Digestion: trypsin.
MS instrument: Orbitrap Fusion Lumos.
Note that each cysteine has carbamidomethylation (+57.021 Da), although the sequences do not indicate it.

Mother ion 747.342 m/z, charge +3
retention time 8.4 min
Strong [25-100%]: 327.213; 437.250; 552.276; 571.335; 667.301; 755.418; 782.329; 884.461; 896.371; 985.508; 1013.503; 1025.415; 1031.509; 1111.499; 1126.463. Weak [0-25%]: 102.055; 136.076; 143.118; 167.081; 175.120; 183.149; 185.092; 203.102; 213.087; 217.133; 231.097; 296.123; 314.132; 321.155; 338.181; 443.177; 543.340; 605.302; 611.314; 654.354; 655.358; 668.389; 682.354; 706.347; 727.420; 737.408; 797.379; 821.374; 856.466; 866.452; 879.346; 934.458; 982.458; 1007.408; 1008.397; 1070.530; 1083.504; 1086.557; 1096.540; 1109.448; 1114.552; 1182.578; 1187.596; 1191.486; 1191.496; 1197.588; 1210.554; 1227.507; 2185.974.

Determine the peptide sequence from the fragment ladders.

Precursor: m/z 747.342; charge: 3+; neutral mass: 2239.004 Da.

Take water plus a proton (19.018) as the start and read the y series from the C-terminus:
y1 175.120: +156.102 = R
y2 338.181: +163.061 = Y
y3 437.250: +99.069 = V
y4 552.276: +115.026 = D
y5 667.301: +115.025 = D
y6 782.329: +115.028 = D
y7 896.371: +114.042 = N
y8 1025.415: +129.044 = E
y9 1126.463: +101.048 = T
y10 1227.507: +101.044 = T
Final y -> MH+: 1012.50 = unidentified residues

From a start of one proton (1.007), the b ions read from the N-terminal end:
b 327.213: +326.206 = unidentified residues
b 571.335: +244.122 = a gap that fits F + P, or L/I + M (order open)
b 668.389: +97.054 = P
b 755.418: +87.029 = S
b 884.461: +129.043 = E
b 1013.503: +129.042 = E
b 1114.552: +101.049 = T

From these steps alone: (326.206 Da)(244.122 Da)PSEETTENDDDVYR.

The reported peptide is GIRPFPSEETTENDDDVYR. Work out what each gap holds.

Gap 326.206 -> GIR (326.207)
Gap 244.122 -> PF (244.121)
The peptide's calculated mass is 2239.003 Da.

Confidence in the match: confident, 99%
Fragment annotation:
m/z 102.055: E immonium
m/z 136.076: Y immonium
m/z 143.118: a2
m/z 167.081: int(PS-H2O)
m/z 175.120: y1
m/z 185.092: int(PS)
m/z 203.102: int(TT)
m/z 213.087: int(ET-H2O)
m/z 231.097: int(ET)
m/z 296.123: int(PSE-H2O)
m/z 314.132: int(PSE)
m/z 321.155: y2-NH3
m/z 327.213: b3
m/z 338.181: y2
m/z 437.250: y3
m/z 443.177: int(PSEE)
m/z 543.340: a5
m/z 552.276: y4
m/z 571.335: b5
m/z 667.301: y5
m/z 668.389: b6
m/z 727.420: a7
m/z 737.408: b7-H2O
m/z 755.418: b7
m/z 782.329: y6
m/z 856.466: a8
m/z 866.452: b8-H2O
m/z 879.346: y7-NH3
m/z 884.461: b8
m/z 896.371: y7
m/z 985.508: a9
m/z 1007.408: y8-H2O
m/z 1008.397: y8-NH3
m/z 1013.503: b9
m/z 1025.415: y8
m/z 1086.557: a10
m/z 1096.540: b10-H2O
m/z 1114.552: b10
m/z 1126.463: y9
m/z 1197.588: b11-H2O
m/z 1227.507: y10